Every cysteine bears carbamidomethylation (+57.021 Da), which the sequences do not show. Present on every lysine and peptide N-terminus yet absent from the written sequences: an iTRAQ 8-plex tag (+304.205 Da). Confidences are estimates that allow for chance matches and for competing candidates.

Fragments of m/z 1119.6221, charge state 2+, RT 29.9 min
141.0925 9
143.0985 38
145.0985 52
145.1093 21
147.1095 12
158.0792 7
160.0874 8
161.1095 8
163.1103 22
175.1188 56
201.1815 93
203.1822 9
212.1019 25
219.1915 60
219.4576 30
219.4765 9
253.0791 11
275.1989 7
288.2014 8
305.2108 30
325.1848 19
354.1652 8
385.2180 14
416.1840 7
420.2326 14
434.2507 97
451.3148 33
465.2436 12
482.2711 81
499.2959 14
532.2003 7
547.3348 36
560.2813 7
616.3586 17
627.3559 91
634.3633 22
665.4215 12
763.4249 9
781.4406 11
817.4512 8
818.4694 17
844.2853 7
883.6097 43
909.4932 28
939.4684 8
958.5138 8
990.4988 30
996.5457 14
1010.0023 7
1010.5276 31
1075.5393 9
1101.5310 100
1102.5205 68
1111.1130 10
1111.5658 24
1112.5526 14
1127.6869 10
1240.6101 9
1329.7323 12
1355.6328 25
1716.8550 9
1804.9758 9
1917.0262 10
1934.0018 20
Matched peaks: 305.2108 = whole tag, 434.2507 = b1, 451.3148 = y1, 547.3348 = b2, 616.3586 = b3-H2O, 634.3633 = b3, 763.4249 = b4-H2O, 781.4406 = b4, 883.6097 = y2, 909.4932 = b5, 996.5457 = b6, 1111.1130 = p-NH3²⁺, 1111.5658 = b7, 1127.6869 = y4, 1240.6101 = b8, 1329.7323 = y6, 1355.6328 = b9, 1804.9758 = y10
Peptide call: ELSFQSDEDKK [99%]
Mods: only the fixed ones
Elemental formula: C77[13C]21H160N23[15N]3O32
Calculated monoisotopic mass: 2237.2308 Da
Precursor error: -0.5 ppm
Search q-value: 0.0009

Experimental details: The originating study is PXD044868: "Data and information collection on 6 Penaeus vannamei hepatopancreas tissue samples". The sample under study is from Penaeus vannamei. Sample conditions: material: hepatopancreas; treatment: white spot syndrome virus infection; time: 12 h post infection. Digestion protease: trypsin. MS instrument: Q Exactive HF.